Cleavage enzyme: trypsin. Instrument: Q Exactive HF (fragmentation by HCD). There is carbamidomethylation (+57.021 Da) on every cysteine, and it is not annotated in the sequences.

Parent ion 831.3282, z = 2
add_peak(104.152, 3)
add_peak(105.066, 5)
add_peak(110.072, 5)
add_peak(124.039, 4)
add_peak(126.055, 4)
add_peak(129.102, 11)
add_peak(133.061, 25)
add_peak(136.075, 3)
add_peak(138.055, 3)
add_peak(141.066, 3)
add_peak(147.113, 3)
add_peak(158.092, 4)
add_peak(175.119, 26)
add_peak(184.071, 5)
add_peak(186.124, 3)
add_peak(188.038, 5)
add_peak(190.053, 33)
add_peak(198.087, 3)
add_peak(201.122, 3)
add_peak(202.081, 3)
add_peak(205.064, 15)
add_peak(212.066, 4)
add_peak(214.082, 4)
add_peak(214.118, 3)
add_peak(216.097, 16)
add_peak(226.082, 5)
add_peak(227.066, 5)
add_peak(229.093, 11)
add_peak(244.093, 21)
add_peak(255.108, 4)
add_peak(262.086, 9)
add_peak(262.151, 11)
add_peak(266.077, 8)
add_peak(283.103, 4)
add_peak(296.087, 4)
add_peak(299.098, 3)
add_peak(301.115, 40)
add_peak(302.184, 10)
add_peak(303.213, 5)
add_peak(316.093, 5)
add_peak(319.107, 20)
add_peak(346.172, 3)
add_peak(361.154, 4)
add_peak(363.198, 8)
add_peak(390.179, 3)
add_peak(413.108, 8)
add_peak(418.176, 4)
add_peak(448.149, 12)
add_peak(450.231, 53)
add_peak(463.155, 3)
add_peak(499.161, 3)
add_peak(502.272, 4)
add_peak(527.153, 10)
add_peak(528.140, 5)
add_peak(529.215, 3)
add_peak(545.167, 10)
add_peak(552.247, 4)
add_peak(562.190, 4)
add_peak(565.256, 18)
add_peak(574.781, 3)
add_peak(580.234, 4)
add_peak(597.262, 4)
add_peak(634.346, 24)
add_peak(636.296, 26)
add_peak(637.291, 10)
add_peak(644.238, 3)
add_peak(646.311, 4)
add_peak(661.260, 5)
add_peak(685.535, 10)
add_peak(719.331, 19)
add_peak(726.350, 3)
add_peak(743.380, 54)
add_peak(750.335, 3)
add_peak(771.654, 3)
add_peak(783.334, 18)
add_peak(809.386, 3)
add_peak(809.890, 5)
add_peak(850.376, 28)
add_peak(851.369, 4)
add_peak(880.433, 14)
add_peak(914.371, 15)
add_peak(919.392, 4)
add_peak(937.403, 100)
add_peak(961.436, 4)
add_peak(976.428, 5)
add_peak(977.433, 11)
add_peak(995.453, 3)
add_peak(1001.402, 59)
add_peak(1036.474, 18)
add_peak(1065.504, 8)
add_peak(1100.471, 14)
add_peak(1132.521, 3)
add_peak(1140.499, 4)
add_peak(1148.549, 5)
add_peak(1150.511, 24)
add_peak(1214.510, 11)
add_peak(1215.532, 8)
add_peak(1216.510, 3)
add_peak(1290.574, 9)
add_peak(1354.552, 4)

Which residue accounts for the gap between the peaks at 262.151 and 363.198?
The match is threonine (T): gap 101.047, residue mass 101.048.

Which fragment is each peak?
175.119 y1
262.151 y2
363.198 y3
450.231 y4
565.256 y5
636.296 y6
783.334 y7
914.371 y8
1001.402 y9
1100.471 y10
1214.510 y11
244.093 b2
301.115 b3
448.149 b4
562.190 b5
661.260 b6
158.092 y1-NH3
346.172 y3-NH3
719.331 y7-CH4SO
850.376 y8-CH4SO
937.403 y9-CH4SO
1036.474 y10-CH4SO
1150.511 y11-CH4SO
226.082 b2-H2O
227.066 b2-NH3
283.103 b3-H2O
545.167 b5-NH3
597.262 b6-CH4SO
644.238 b6-NH3
216.097 a2
319.107 internal GM[Oxidation]N
361.154 internal M[Oxidation]NV
418.176 internal GM[Oxidation]NV

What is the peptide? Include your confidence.
DQGM[Oxidation]NVSMM[Oxidation]ADSTSR
Assignment confidence: 0.98

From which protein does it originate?
H(+)-transporting two-sector ATPase (PTTT1_LOCUS9686, A0A8J9X105), residues 231 to 245.

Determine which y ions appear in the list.
y1, y2, y3, y4, y5, y6, y7, y8, y9, y10 and y11.

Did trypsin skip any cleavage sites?
No missed cleavages.